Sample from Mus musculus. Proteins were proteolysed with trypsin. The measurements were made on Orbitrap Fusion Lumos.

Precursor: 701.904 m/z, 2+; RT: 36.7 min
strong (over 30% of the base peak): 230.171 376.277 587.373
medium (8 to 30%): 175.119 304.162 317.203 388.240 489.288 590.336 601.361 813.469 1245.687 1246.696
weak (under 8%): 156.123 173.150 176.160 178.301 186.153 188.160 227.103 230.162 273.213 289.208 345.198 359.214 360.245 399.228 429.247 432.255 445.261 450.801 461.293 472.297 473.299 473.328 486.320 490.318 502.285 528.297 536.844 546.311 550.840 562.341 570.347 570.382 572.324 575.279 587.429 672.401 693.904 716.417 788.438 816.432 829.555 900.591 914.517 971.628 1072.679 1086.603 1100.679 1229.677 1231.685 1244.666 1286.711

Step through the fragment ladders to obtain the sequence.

Precursor: m/z 701.904; charge: 2+; neutral mass: 1401.793 Da.

y-ion ladder, read starting at the C-terminus, from H2O plus a proton (19.018):
y1 376.277: +357.259 = K(+229.16)
y2 490.318: +114.041 = N
y3 587.373: +97.055 = P
y4 716.417: +129.044 = E
y5 813.469: +97.052 = P
y6 914.517: +101.048 = T
y8 1086.603: +172.086 = a gap that could be A + T
Mass difference, last y ion to MH+: 316.20 = S with the terminal +229.16

b ions read from the N-terminal end; the starting point is a proton (1.007):
b1 317.203: +316.196 = S with the terminal +229.16
b2 388.240: +71.037 = A
b3 489.288: +101.048 = T
b4 590.336: +101.048 = T
b6 816.432: +226.096 = a gap that could be E + P
End of the b ladder to MH+ - H2O: 568.36 = a gap (residues unknown)

Calculated mass 1401.787 Da; matched peptide [TMT6plex]-SATTPEPNK[TMT6plex].

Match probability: 0.99
Marked peaks:
y1	376.277
y2	490.318
y3	587.373
y4	716.417
y5	813.469
y6	914.517
y8	1086.603
b1	317.203
b2	388.240
b3	489.288
b4	590.336
b6	816.432
y3-NH3	570.347
b4-H2O	572.324
a1	289.208
a2	360.245
a3	461.293
a4	562.341
a6	788.438
cleaved tag	230.171
Another precursor seems to contribute: [TMT6plex]-K[TMT6plex]LEAAEER (2+, m/z 702.42): y1 175.119, y2 304.162, y5 575.279, b3 829.555, b4 900.591, b5 971.628, b6 1100.679